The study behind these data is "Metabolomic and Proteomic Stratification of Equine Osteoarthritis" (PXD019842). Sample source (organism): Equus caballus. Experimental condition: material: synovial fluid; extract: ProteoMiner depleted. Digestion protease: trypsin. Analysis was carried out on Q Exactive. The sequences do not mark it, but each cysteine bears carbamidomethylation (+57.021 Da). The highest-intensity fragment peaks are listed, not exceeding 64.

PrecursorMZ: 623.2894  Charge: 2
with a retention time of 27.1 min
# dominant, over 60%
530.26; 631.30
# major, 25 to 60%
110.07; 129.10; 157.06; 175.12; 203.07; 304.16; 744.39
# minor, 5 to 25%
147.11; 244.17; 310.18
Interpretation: SDGNQLTPEER (near certain, 99%)
Bonds covered: 6 of 10; Precursor neutral mass: 1244.564 Da
Explained peaks:
- y1, 175.12
- b2, 203.07
- y2, 304.16
- y4, 530.26
- y5, 631.30
- y6, 744.39